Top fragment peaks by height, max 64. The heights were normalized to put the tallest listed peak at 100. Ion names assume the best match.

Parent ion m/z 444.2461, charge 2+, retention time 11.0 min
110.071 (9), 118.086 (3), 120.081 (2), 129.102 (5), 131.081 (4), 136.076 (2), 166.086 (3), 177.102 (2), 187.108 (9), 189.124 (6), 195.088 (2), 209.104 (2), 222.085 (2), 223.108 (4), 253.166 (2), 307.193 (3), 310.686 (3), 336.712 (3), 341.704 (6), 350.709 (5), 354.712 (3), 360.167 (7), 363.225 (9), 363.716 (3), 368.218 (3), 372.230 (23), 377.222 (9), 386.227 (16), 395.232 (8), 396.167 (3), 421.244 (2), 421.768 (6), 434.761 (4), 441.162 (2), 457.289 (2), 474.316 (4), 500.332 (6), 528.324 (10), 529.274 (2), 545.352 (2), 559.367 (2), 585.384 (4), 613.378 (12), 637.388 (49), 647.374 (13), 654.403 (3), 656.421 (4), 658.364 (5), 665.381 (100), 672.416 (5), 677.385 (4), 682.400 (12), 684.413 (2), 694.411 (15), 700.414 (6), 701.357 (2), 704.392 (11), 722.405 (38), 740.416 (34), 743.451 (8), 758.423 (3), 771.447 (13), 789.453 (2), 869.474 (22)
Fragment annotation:
110.07	H immonium
120.08	F immonium
166.09	y1
223.11	y2
360.17	y3
457.29	b4
500.33	a5
528.32	b5
637.39	a6
647.37	b6-H2O
665.38	b6
694.41	a7
704.39	b7-H2O
722.41	b7
Candidate: RTKAAHGF [0.60]; alternatively RKKDHGF [0.35]

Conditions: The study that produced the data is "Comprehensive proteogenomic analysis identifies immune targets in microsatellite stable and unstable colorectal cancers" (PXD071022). The sample material stems from Homo sapiens. Sample conditions: material: primary tumor tissue (colon); clinical group: colorectal adenocarcinoma; extract: HLA class I peptides (W6/32 immunoprecipitation). The experiment did not involve protease digestion of the sample. MS used: Orbitrap Ascend.